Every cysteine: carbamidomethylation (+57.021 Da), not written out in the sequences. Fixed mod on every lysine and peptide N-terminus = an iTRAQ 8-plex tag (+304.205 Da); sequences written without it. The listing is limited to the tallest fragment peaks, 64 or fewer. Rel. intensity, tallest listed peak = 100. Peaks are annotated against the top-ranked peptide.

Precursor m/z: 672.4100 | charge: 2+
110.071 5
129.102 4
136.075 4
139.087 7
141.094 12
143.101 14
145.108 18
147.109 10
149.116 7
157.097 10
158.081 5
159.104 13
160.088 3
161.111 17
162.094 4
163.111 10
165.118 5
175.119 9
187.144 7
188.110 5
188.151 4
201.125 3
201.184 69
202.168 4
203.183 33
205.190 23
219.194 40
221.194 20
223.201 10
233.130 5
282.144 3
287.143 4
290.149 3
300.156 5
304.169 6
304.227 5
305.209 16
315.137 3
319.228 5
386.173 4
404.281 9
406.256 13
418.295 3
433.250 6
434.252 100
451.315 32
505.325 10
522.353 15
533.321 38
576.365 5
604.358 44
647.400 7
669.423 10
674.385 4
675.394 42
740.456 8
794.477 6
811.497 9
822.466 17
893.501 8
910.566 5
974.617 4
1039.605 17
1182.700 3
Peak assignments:
* 451.315 = y1
* 522.353 = y2
* 669.423 = y3
* 740.456 = y4
* 811.497 = y5
* 406.256 = y5^2
* 910.566 = y6
* 434.252 = b1
* 533.321 = b2
* 604.358 = b3
* 675.394 = b4
* 822.466 = b5
* 893.501 = b6
* 794.477 = y5-NH3
* 505.325 = a2
* 576.365 = a3
* 647.400 = a4
* 290.149 = internal-AAF
* 305.209 = tag ion
Call: EVAAFAK
Conf.: near certain, 99%
Next best: none
Modified residues: only the fixed ones
Molecular formula: C48[13C]14H102N14[15N]2O16
Cleavages seen: 6 of 6
Stretches of unproven order: none

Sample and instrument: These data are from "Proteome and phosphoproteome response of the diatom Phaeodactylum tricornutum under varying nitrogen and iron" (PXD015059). The biological material was derived from Phaeodactylum tricornutum. Peptides were generated by digestion with trypsin. Instrument | LTQ Orbitrap Velos.